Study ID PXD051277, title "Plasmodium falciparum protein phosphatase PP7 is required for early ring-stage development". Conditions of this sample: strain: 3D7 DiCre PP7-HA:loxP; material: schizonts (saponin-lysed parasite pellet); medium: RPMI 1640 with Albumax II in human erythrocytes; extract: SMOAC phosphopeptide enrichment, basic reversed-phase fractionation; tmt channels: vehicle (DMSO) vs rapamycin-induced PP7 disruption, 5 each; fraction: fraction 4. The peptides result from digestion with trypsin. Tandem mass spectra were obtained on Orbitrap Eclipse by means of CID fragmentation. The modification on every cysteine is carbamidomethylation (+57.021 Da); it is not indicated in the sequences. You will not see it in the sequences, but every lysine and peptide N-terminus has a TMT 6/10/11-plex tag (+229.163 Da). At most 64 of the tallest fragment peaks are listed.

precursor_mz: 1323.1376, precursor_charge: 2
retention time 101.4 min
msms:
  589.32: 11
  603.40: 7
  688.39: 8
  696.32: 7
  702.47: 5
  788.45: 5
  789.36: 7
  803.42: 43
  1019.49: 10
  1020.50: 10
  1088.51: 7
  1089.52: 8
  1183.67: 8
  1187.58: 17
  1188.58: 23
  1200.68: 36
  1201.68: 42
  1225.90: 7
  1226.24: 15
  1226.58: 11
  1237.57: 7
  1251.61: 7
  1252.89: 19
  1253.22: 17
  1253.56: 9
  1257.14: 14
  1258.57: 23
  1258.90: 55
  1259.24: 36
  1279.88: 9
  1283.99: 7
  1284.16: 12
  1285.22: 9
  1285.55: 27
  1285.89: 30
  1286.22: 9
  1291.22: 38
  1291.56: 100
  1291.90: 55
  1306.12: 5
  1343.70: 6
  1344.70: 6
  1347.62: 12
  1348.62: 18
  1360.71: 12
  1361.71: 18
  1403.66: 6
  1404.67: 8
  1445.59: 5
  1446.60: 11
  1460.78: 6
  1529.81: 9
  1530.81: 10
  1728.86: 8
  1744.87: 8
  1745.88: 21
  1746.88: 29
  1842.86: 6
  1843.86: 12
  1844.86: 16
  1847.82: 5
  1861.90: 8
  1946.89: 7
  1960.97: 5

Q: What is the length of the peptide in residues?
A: 19 residues long.

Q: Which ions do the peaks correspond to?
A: y3 at 603.40, y4 at 702.47, y9 at 1200.68, y10 at 1360.71, y14 at 1842.86, b3 at 589.32, b4 at 688.39, b5 at 803.42, b7 at 1019.49, b9 at 1285.55, b10 at 1445.59, y10-NH3 at 1343.70, y14-H3PO4 at 1744.87, b8-H3PO4 at 1088.51, b9-H3PO4 at 1187.58, b10-H3PO4 at 1347.62, b7 iso1 at 1020.50, b8-H3PO4 iso1 at 1089.52, b9-H3PO4 iso1 at 1188.58, y9 iso1 at 1201.68, y10-NH3 iso1 at 1344.70, b10-H3PO4 iso1 at 1348.62, y10 iso1 at 1361.71

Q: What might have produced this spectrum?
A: MVEVDSES[+79.9663]VCPGTNEVNLK
Match probability: 0.95
Not ruled out: none

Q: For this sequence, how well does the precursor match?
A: The computed m/z is 1323.1338; the error is therefore +2.8 ppm.

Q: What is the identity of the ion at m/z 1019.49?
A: The signal at m/z 1019.49 corresponds to b7, namely the first 7 residues (MVEVDSE), charge 1+.